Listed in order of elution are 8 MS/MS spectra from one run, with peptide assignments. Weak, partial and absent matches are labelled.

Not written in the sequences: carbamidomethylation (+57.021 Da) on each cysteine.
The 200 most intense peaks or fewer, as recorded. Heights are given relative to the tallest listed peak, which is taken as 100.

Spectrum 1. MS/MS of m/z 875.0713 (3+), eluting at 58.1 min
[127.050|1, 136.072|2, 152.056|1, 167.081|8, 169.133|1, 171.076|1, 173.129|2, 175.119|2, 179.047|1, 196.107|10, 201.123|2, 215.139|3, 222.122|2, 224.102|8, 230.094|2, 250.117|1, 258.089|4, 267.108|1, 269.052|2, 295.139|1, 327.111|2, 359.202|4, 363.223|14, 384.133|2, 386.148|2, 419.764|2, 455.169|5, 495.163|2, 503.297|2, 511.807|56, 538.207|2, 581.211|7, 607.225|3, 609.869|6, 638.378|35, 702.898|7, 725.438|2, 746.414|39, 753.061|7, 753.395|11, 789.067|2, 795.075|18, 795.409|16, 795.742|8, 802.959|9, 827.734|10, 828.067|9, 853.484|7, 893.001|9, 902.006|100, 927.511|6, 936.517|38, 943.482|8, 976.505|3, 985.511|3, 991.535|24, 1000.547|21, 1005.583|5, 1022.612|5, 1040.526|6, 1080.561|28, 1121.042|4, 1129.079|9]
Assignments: 171.08 b2-H3PO4, 173.13 IS-CO internal, 175.12 y1, 201.12 IS internal, 215.14 TI internal, 230.09 PC-CO internal, 258.09 PC internal, 269.05 b2, 359.20 y3, 363.22 y6++, 386.15 PCQ internal, 419.76 y7++, 503.30 y9-NH3++, 511.81 y9++, 609.87 y11++, 638.38 y12++, 702.90 y13++, 725.44 y6, 746.41 y14++, 802.96 y15++, 853.48 y16++, 893.00 y17-H2O++, 902.01 y17++, 936.52 y18-H3PO4++, 976.51 y18-H2O++, 985.51 y18++, 1000.55 y19-H3PO4++, 1005.58 y9-NH3, 1022.61 y9, 1040.53 y19-H2O++, 1080.56 y20-H3PO4++, 1121.04 y20-NH3++, 1129.08 y21-H3PO4++
Suggested sequence: TS[Phospho]PCQS[Phospho]PTISEGPVPSLPIRPSR
Confidence in the match: probable
Alternatives: T[Phospho]SPCQS[Phospho]PTISEGPVPSLPIRPSR, unlikely
The doubt is over which residue is modified.
Chemical formula: C105H177N31O41P2S
Monoisotopic mass: 2622.1914 Da
Neutral mass: 2622.192 Da

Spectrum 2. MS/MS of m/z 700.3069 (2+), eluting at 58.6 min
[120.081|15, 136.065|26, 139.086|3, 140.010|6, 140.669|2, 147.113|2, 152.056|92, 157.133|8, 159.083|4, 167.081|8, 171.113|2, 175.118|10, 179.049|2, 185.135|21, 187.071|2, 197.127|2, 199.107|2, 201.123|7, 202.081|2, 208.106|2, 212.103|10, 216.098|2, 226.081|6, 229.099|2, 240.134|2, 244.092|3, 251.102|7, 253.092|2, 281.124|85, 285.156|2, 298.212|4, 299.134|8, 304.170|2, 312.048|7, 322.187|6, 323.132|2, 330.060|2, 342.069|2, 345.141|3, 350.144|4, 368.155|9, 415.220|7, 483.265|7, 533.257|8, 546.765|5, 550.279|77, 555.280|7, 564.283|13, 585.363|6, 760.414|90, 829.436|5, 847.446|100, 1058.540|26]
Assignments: 120.08 immonium F, 175.12 y1, 202.08 NS internal, 212.10 PN internal, 229.10 PM internal, 244.09 b3-H3PO4, 281.12 PNS-H2O internal, 299.13 PNS internal, 322.19 y2, 342.07 b3, 415.22 y7-H2O++, 533.26 y4-NH3, 550.28 y4, 564.28 y10-H3PO4++, 760.41 y6, 829.44 y7-H2O, 847.45 y7, 1058.54 y9
Suggested sequence: SSS[Phospho]PNSPLPMFR
Confidence in the match: probable
Chemical formula: C57H91N16O21PS
Monoisotopic mass: 1398.6003 Da
Neutral mass: 1398.599 Da

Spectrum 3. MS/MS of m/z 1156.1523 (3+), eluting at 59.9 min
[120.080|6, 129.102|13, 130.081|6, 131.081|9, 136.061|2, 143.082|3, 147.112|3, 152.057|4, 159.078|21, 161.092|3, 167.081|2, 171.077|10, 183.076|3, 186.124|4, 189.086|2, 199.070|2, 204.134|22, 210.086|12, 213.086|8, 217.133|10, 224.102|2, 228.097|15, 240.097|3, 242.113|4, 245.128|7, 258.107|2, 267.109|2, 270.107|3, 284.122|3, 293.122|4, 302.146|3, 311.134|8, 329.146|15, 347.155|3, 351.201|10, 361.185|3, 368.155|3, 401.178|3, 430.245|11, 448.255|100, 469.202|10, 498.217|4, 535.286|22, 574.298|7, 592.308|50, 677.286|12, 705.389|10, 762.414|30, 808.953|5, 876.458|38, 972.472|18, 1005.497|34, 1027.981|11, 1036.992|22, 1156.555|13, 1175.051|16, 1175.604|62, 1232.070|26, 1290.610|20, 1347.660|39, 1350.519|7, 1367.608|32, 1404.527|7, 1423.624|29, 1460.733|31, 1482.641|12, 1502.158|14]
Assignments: 120.08 immonium F, 129.10 y1-H2O, 131.08 a2, 147.11 y1, 159.08 b2, 161.09 ST-CO internal, 171.08 ST-H2O internal, 186.12 y2-H2O, 189.09 ST internal, 204.13 y2, 213.09 DP internal, 217.13 PF-CO internal, 224.10 GSP-H2O internal, 228.10 b3-H2O, 242.11 GSP internal, 245.13 PF internal, 302.15 PFG internal, 329.15 b4-H2O, 347.16 b4, 351.20 y3, 401.18 ERD internal, 430.25 y4-H2O, 448.26 y4, 498.22 PDLGD internal, 535.29 y5, 574.30 y6-H2O, 592.31 y6, 705.39 y7, 762.41 y8, 876.46 y9, 972.47 y19++, 1005.50 y10, 1027.98 y20-H2O++, 1036.99 y20++, 1175.05 y22++, 1175.60 y12, 1347.66 y14, 1460.73 y15
Suggested sequence: ASSTGTES[Phospho]SDDFEERDPDLGDGLENGLGSPFGK
Confidence in the match: unlikely
Alternatives: ASSTGTESS[Phospho]DDFEERDPDLGDGLENGLGSPFGK, unlikely; ASSTGT[Phospho]ESSDDFEERDPDLGDGLENGLGSPFGK, unlikely
The doubt is over which residue is modified.
Neutral mass: 3465.435 Da

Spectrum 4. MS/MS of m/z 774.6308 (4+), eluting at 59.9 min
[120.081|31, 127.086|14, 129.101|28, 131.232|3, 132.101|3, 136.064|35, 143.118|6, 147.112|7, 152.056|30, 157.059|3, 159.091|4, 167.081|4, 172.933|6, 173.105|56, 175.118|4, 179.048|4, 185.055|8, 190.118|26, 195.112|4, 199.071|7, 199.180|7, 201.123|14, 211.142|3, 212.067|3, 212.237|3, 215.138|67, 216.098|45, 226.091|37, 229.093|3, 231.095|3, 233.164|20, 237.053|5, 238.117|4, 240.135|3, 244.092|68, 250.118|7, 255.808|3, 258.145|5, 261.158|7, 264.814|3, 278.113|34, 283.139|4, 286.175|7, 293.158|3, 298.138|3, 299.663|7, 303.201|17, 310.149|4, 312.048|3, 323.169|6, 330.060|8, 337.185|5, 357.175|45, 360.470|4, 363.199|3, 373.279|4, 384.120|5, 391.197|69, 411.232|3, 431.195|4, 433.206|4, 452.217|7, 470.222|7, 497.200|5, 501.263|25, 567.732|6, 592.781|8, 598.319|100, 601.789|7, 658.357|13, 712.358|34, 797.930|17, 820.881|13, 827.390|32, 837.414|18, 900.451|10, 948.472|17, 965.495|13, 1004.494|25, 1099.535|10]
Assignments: 129.10 y1-H2O, 147.11 y1, 216.10 a2, 244.09 b2, 258.15 y2-H2O, 299.66 y5++, 323.17 PPQ internal, 357.18 b3, 501.26 y4, 598.32 b5, 712.36 y6, 827.39 y7, 965.50 b17-H3PO4++
Suggested sequence: NEILQGKLSQLEEHLS[Phospho]QLQDNPPQEK
Confidence in the match: possible
Alternatives: NEILQGKLS[Phospho]QLEEHLSQLQDNPPQEK, possible
The doubt is over which residue is modified.
Neutral mass: 3094.494 Da

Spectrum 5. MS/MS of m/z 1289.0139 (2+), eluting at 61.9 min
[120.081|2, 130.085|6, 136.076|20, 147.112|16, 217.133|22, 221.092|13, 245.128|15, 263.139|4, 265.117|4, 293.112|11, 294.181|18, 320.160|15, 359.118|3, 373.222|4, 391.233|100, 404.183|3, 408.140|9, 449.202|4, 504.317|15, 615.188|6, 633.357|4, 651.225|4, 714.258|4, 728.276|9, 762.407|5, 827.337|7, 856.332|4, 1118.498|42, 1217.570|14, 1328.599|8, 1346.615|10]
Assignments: 120.08 immonium F, 130.09 y1-NH3, 136.08 immonium Y, 147.11 y1, 217.13 PF-CO internal, 221.09 b2, 245.13 PF internal, 263.14 VY internal, 265.12 YE-CO internal, 293.11 YE internal, 294.18 y2, 320.16 b3, 359.12 DEN internal, 373.22 y3-H2O, 391.23 y3, 408.14 YED internal, 449.20 GVYE internal, 504.32 y4, 633.36 y5, 762.41 y6, 856.33 b7, 1118.50 y10-H3PO4, 1217.57 y11-H3PO4, 1346.62 y12-H3PO4
Suggested sequence: YGVYEDENYEVGS[Phospho]DDEEIPFK
Confidence in the match: confident
Chemical formula: C111H154N23O46P
Monoisotopic mass: 2576.0156 Da
Neutral mass: 2576.013 Da

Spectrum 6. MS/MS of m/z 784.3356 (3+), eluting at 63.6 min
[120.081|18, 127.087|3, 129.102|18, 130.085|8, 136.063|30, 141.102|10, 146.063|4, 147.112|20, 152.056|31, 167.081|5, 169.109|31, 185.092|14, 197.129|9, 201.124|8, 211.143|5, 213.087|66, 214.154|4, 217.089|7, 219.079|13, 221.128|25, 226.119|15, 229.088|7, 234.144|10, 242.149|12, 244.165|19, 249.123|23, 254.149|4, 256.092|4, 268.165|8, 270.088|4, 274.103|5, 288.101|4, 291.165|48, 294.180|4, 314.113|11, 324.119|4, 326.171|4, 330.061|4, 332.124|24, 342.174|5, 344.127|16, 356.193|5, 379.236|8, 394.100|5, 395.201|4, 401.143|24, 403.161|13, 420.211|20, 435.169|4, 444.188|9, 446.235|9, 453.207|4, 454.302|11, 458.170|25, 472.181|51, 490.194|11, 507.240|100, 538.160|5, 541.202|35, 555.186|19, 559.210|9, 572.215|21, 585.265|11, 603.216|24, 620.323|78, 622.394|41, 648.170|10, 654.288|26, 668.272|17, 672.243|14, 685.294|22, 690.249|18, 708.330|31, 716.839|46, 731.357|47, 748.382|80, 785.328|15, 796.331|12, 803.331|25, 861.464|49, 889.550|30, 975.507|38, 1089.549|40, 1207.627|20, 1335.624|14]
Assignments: 120.08 immonium F, 129.10 y1-H2O, 130.09 y1-NH3, 147.11 y1, 185.09 PD-CO internal, 201.12 SL internal, 211.14 LP internal, 213.09 PD internal, 214.15 LQ-CO internal, 219.08 b2, 234.14 y2, 242.15 LQ internal, 256.09 DAS-H2O internal, 274.10 DAS internal, 288.10 b3-H3PO4, 291.17 y3, 326.17 LPD internal, 342.17 NNL internal, 344.13 PDM internal, 356.19 NLQ internal, 420.21 y4, 435.17 b4-H3PO4, 458.17 PDMN internal, 507.24 y5, 572.22 PDMNN internal, 620.32 y6, 648.17 b5, 685.29 PDMNNL internal, 708.33 y13-NH3++, 716.84 y13++, 731.36 y7-NH3, 748.38 y7, 861.46 y8, 975.51 y9, 1089.55 y10, 1335.62 y12
Suggested sequence: MSS[Phospho]FDASLPDMNNLQISEGSK
Confidence in the match: likely
Alternatives: MSSFDAS[Phospho]LPDMNNLQISEGSK, unlikely; MS[Phospho]SFDASLPDMNNLQISEGSK, unlikely
The doubt is over which residue is modified.
Neutral mass: 2349.985 Da

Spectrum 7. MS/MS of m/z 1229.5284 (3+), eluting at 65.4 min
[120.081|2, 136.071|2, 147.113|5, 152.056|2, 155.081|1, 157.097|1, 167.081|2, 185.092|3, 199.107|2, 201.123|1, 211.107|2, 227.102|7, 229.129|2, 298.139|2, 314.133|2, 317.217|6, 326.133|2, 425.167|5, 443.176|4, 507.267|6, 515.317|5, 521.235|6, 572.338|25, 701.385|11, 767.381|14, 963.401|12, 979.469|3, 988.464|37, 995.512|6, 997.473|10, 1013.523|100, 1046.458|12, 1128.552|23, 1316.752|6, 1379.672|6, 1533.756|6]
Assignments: 147.11 y1, 155.08 GP internal, 157.10 PS-CO internal, 167.08 PS-H2O internal, 185.09 PS internal, 199.11 PT internal, 201.12 a2, 211.11 b2-H2O, 227.10 PE internal, 314.13 PES internal, 317.22 y3, 326.13 b3-H2O, 443.18 PESE internal, 507.27 y10++, 515.32 y5, 572.34 y6, 701.39 y7, 995.51 y10-H2O, 997.47 y20-H3PO4++, 1013.52 y10, 1046.46 y20++, 1128.55 y11
Suggested sequence: EVDPS[Phospho]TGELQSLQMPESEGPSS[Phospho]LDPSQEGPTGLK
Confidence in the match: unlikely
Alternatives: EVDPS[Phospho]TGELQSLQMPESEGPS[Phospho]SLDPSQEGPTGLK, unlikely; EVDPSTGELQS[Phospho]LQMPESEGPSS[Phospho]LDPSQEGPTGLK, unlikely; EVDPS[Phospho]TGELQSLQMPES[Phospho]EGPSSLDPSQEGPTGLK, unlikely
The doubt is over which residue is modified.
Neutral mass: 3685.563 Da

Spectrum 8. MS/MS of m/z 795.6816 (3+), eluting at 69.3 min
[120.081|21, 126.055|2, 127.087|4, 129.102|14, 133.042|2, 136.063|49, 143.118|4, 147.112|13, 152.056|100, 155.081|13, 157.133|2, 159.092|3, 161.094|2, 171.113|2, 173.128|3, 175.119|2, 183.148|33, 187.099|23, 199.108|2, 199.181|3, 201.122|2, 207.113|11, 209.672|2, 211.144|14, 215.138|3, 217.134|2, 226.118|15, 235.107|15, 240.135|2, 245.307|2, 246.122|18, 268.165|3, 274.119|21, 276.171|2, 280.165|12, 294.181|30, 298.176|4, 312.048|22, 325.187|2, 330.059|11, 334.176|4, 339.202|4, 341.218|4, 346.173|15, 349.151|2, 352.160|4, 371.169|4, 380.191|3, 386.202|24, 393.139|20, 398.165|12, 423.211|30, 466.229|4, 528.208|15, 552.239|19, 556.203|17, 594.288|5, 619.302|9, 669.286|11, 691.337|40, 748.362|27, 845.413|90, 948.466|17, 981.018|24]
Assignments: 120.08 immonium F, 129.10 y1-H2O, 147.11 y1, 159.09 immonium W, 226.12 PGA internal, 246.12 a2, 274.12 b2, 276.17 y2-H2O, 294.18 y2, 346.17 y7++, 371.17 b3, 380.19 PGPGA internal, 398.17 PGAGD internal, 423.21 y9++, 466.23 y4, 594.29 y6, 691.34 y7, 748.36 y8, 845.41 y9
Suggested sequence: SWPLS[Phospho]ISDSDSGLDPGPGAGDFK
Confidence in the match: unlikely
Alternatives: SWPLSISDSDS[Phospho]GLDPGPGAGDFK, unlikely; SWPLSIS[Phospho]DSDSGLDPGPGAGDFK, unlikely; SWPLSISDS[Phospho]DSGLDPGPGAGDFK, unlikely
The doubt is over which residue is modified.
Neutral mass: 2384.023 Da

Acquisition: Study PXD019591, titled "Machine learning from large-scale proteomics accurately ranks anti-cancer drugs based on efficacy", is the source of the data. Origin (species): Homo sapiens. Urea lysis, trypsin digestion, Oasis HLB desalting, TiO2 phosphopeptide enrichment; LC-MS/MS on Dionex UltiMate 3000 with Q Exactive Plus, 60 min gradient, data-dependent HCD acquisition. Recorded for this sample: material: cancer cell line. The peptides come from proteins digested with trypsin. Measurements were performed with Q Exactive Plus as the instrument.